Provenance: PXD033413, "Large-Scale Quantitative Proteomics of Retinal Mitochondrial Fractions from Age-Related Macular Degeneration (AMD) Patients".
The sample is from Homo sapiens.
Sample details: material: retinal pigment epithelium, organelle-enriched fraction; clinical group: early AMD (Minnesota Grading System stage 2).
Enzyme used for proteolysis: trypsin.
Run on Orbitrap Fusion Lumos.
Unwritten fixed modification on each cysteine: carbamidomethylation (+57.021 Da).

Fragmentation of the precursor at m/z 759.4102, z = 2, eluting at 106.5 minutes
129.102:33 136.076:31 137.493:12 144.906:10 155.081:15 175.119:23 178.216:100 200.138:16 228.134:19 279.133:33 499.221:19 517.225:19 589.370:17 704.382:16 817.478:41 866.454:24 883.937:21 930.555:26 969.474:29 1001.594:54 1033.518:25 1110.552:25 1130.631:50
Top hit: KDWSALSSLARQR
Conf.: 0.90
Close rivals: none
Formula: C65H108N22O20
Monoisotopic mass: 1516.8110 Da
Matched intensity: 25%
Backbone bonds with an ion: 4 of 12
From protein: Ladinin-1 (LAD1, O00515)
Taxon: Homo sapiens
Precursor neutral mass: 1516.806 Da
Residues whose order the peaks leave open: K1-S4, S7-Q12
Peak identities:
175.119 → y1+
499.221 → b4-H2O+
817.478 → y7+
930.555 → y8+
1001.594 → y9+